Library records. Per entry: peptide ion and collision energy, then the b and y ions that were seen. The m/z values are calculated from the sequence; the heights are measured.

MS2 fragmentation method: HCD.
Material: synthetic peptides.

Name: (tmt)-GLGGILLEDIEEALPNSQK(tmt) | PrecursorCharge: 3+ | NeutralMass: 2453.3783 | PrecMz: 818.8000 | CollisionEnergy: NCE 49
287.192 [12] b1
376.276 [26] y1
400.276 [12] b2
457.297 [12] b3
504.334 [9] y2
514.319 [60] b4
591.366 [16] y3
627.403 [100] b5
705.409 [9] y4
740.487 [80] b6
802.462 [22] y5
853.571 [14] b7
915.546 [1] y6
982.613 [7] b8
1097.640 [39] b9

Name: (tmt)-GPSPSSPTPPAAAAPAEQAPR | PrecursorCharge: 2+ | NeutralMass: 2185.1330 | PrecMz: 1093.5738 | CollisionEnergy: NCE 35
175.119 [7] y1
272.172 [15] y2
287.192 [22] b1
343.209 [9] y3
384.244 [4] b2
471.267 [71] y4
600.310 [4] y5
623.831 [18] y13^2
655.361 [24] b5
742.393 [55] b6
766.397 [2] y16^2
768.400 [31] y7
839.437 [17] y8
910.474 [13] y9
940.494 [58] b8
950.482 [4] y20^2
981.511 [11] y10
1052.548 [8] y11
1149.601 [18] y12
1205.636 [9] b11
1246.654 [100] y13
1276.673 [11] b12
1347.702 [25] y14
1418.748 [26] b14
1444.754 [76] y15
1531.786 [19] y16
1618.818 [7] y17
1715.871 [34] y18
1802.903 [4] y19
1899.956 [7] y20
1914.976 [3] b19

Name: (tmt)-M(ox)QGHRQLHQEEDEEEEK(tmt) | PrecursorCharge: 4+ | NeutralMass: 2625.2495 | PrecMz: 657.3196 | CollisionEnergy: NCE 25
317.684 [4] y3^2
376.276 [36] y1
454.573 [8] b9^3
497.588 [14] b10^3
505.318 [58] y2
540.602 [35] b11^3
548.798 [5] b7^2
578.944 [41] b12^3
617.327 [17] b8^2
621.958 [68] b13^3
634.361 [50] y3
664.973 [100] b14^3
681.357 [4] b9^2
697.312 [6] y9^2
707.987 [76] b15^3
745.878 [5] b10^2
751.001 [36] b16^3
763.404 [26] y4
810.399 [5] b11^2
867.913 [11] b12^2
892.446 [9] y5
932.434 [12] b13^2
996.955 [10] b14^2
1007.473 [12] y6
1136.516 [6] y7

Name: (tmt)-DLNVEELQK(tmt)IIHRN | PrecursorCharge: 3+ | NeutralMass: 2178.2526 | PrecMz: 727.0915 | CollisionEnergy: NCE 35
133.061 [6] y1
289.162 [20] y2
345.197 [100] b1
426.221 [39] y3
458.281 [28] b2
505.327 [14] y6^2
539.305 [26] y4
572.324 [66] b3
625.898 [51] y8^2
652.389 [27] y5
671.393 [35] b4
690.420 [34] y9^2
754.941 [17] y10^2
764.443 [77] b9^2
800.435 [33] b5
804.475 [13] y11^2
820.985 [45] b10^2
861.497 [17] y12^2
877.527 [43] b11^2
918.039 [21] y13^2
929.478 [32] b6
1009.647 [10] y6
1042.562 [18] b7

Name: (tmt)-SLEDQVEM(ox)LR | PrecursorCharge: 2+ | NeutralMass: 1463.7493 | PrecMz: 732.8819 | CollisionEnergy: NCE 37
175.119 [54] y1
288.203 [19] y2
317.202 [35] b1
430.286 [19] b2
435.238 [6] y3
559.329 [33] b3
674.356 [100] b4
791.408 [8] y6
802.414 [77] b5
901.483 [37] b6
906.435 [2] y7
1030.525 [38] b7
1177.561 [4] b8

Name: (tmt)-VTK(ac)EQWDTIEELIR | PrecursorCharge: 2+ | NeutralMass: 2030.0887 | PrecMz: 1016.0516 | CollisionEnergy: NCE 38
175.119 [85] y1
288.203 [11] y2
329.239 [100] b1
401.287 [39] y3
430.286 [35] b2
530.330 [40] y4
579.803 [4] b7^2
600.392 [38] b3
630.327 [19] b8^2
659.372 [13] y5
729.434 [47] b4
772.456 [8] y6
857.493 [51] b5
873.504 [93] y7
988.531 [20] y8
1043.572 [12] b6
1158.599 [32] b7
1174.610 [16] y9
1259.647 [16] b8
1302.669 [16] y10
1372.731 [3] b9
1431.711 [13] y11
1601.817 [6] y12
1702.865 [13] y13
1856.984 [4] b13